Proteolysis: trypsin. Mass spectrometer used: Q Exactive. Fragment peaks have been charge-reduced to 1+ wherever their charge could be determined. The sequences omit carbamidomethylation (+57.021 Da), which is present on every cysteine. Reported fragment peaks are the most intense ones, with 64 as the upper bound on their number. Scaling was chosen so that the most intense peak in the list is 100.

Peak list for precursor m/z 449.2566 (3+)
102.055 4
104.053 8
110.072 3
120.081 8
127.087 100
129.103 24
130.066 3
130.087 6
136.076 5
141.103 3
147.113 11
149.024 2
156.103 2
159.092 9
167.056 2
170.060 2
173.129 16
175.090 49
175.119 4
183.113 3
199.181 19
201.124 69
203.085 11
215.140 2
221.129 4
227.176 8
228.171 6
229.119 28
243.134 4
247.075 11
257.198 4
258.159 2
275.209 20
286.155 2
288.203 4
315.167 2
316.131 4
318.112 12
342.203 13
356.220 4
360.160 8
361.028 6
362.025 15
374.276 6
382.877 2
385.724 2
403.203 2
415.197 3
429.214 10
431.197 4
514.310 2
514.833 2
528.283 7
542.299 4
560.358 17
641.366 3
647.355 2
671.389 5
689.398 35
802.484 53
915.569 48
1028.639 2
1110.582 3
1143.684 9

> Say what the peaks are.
{"y1 +K": 147.113, "y2 +K": 275.209, "y3 +V": 374.276, "y4 +W": 560.358, "y5 +E": 689.398, "y6 +I": 802.484, "y7 +I": 915.569, "y8 2+ +I": 514.833, "y9 +D": 1143.684, "b2 +AM": 203.085, "b3 +D": 318.112, "b4 +I": 431.197, "y1-H2O": 129.103, "y1-NH3": 130.087, "y2-H2O": 257.198, "y5-H2O": 671.389, "a2": 175.090, "a4": 403.203, "internal-II-CO": 199.181, "internal-DI-CO": 201.124, "internal-IE-CO": 215.140, "internal-II": 227.176, "internal-VK": 228.171, "internal-DI": 229.119, "internal-IE": 243.134, "internal-MD": 247.075, "internal-WV-CO": 258.159, "internal-WV": 286.155, "internal-EW": 316.131, "internal-DII": 342.203, "internal-IIE": 356.220, "internal-MDI": 360.160, "internal-EWV": 415.197, "internal-IEW": 429.214, "internal-IEWV": 528.283, "internal-IIEW": 542.299, "imm(E)": 102.055, "imm(M)": 104.053, "imm(W)": 159.092}

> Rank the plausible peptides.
{"AMDIIIEWVKK": "99%"}

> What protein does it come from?
Peptidase M20/M25/M40, putative (Tb06.28F21.350, Q581E8), residues 50 to 60.

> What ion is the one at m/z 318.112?
m/z 318.112 is identified as b3, representing the first 3 residues (AMD), charge 1+.

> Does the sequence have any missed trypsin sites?
1 found, after K10.